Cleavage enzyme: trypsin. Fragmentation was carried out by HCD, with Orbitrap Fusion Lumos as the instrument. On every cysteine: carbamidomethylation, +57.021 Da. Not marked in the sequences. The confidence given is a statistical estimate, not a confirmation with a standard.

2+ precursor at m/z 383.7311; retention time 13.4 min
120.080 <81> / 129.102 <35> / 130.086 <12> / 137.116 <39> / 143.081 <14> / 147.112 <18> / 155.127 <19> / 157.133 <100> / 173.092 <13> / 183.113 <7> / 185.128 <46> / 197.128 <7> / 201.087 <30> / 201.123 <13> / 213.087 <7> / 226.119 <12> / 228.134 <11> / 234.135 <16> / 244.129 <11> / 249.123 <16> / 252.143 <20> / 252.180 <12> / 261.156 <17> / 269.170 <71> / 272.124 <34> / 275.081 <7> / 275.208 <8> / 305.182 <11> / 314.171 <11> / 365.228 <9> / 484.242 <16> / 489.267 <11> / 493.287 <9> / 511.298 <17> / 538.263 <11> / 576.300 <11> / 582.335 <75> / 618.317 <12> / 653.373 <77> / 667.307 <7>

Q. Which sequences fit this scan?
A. LAAELNK[Label:13C(6)15N(2)]
Certainty: very strong

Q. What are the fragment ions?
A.
y1: 155.127
y2: 269.170
y4: 511.298
y5: 582.335
y6: 653.373
b2: 185.128
y1-H2O: 137.116
y2-NH3: 252.143
y3-NH3: 365.228
y4-H2O: 493.287
a2: 157.133
int. AA: 143.081
int. AE-CO: 173.092
int. AE: 201.087
int. LN: 228.134
int. AAE: 272.124
int. AEL: 314.171